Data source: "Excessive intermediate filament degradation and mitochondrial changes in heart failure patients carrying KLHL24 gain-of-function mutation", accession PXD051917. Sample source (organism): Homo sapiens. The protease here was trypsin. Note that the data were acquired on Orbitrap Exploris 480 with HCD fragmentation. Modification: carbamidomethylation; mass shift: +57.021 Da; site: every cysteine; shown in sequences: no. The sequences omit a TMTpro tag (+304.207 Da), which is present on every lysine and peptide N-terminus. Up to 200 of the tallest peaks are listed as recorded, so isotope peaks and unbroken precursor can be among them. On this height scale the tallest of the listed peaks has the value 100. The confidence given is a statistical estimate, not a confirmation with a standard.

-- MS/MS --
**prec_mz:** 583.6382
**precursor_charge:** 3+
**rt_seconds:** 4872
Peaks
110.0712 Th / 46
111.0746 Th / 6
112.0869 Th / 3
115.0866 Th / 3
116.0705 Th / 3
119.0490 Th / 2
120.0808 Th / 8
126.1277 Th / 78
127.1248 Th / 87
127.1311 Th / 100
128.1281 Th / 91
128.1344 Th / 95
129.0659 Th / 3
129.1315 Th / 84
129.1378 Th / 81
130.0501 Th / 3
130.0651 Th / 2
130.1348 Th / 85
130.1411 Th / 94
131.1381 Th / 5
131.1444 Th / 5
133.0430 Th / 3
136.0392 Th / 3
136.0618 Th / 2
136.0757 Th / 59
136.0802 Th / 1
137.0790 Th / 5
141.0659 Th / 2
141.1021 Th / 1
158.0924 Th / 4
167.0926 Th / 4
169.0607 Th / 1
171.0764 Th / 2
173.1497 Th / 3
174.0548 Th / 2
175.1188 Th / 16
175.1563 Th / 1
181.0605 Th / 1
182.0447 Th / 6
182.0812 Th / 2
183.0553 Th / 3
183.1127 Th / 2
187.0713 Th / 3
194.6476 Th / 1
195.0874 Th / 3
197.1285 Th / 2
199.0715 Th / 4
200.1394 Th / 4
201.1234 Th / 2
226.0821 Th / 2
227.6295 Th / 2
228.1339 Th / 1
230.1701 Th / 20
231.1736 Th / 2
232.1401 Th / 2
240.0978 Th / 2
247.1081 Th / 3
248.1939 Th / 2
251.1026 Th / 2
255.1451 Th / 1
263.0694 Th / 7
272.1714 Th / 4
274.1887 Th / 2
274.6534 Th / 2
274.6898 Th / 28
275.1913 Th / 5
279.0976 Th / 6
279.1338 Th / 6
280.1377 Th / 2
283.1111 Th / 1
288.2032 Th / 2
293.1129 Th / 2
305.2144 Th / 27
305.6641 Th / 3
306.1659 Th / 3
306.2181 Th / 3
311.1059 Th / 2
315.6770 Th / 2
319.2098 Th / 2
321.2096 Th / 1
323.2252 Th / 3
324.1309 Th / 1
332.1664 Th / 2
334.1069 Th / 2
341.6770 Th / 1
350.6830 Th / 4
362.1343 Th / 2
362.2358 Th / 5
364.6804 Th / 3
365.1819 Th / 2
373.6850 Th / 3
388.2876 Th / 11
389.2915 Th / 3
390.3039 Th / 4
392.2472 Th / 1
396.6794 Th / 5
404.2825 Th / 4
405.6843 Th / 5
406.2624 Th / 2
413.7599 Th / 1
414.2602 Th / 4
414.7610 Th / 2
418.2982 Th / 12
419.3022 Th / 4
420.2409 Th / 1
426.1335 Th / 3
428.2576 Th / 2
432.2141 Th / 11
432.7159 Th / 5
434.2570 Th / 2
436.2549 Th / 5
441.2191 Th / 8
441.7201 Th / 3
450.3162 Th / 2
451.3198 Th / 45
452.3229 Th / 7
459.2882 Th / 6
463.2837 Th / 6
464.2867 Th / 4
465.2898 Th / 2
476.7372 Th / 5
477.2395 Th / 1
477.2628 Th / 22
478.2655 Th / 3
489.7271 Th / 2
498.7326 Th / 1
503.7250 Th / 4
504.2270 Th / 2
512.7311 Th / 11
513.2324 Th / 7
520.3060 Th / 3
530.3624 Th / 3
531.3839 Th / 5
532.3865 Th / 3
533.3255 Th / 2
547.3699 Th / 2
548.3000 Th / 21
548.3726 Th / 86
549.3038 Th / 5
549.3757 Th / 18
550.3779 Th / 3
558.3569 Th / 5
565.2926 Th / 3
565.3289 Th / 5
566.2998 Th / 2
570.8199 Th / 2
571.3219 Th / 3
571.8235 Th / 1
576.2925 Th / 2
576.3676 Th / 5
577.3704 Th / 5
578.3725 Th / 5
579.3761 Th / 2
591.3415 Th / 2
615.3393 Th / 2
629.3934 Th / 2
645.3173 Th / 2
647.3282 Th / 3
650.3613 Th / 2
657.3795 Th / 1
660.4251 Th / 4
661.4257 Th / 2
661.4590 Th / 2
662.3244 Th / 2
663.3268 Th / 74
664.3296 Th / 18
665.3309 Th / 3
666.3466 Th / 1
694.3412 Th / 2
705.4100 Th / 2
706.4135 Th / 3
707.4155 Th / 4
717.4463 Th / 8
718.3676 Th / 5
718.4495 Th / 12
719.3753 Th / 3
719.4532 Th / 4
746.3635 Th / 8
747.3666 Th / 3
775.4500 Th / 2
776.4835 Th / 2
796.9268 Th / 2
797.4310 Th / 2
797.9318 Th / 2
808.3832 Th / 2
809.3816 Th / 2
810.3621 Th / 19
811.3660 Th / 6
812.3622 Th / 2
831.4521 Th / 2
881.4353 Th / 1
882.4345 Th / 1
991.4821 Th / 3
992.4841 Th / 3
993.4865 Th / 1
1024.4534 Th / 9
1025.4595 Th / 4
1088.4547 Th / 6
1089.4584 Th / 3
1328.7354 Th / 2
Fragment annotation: 451.3198 -> y1, 548.3726 -> y2, 274.6898 -> y2 2+, 661.4590 -> y3, 776.4835 -> y4, 694.3412 -> y9 2+, 362.2358 -> b1, 477.2628 -> b2, 548.3000 -> b3, 663.3268 -> b4, 810.3621 -> b5, 1088.4547 -> b7, 530.3624 -> y2-H2O, 645.3173 -> b4-H2O, 746.3635 -> b5-CH4SO, 1024.4534 -> b7-CH4SO, 520.3060 -> a3, 187.0713 -> DA internal, 251.1026 -> YD-CO internal, 263.0694 -> DM(ox) internal, 279.0976 -> YD internal, 283.1111 -> M(ox)Y-CO internal, 311.1059 -> M(ox)Y internal, 334.1069 -> ADM(ox) internal, 426.1335 -> DM(ox)Y internal, 136.0757 -> immonium Y, 305.2144 -> whole tag, 126.1277 -> reporter, 127.1248 -> reporter, 127.1311 -> reporter, 128.1281 -> reporter, 128.1344 -> reporter, 129.1315 -> reporter, 129.1378 -> reporter, 130.1348 -> reporter, 130.1411 -> reporter, 131.1381 -> reporter, 131.1444 -> reporter, 137.0790 -> immonium Y 13C, 275.1913 -> y2 2+ 13C, 306.2181 -> whole tag 13C, 452.3229 -> y1 13C, 478.2655 -> b2 13C, 549.3038 -> b3 13C, 549.3757 -> y2 13C, 550.3779 -> y2 13C2, 664.3296 -> b4 13C, 665.3309 -> b4 13C2, 747.3666 -> b5-CH4SO 13C, 811.3660 -> b5 13C, 812.3622 -> b5 13C2, 1025.4595 -> b7-CH4SO 13C, 1089.4584 -> b7 13C
Suggested sequence: GDADM(ox)YDLPK (99%)
Modifications: oxidation on M5
Elemental formula: C64[13C]14H123N13[15N]4O25S
Calculated monoisotopic mass: 1747.8948 Da
Precursor error: -1.1 ppm
Matched intensity: 72%
From protein: Emerin (EMD, P50402)
Observed mass: 1747.893 Da
Residues whose order the peaks leave open: none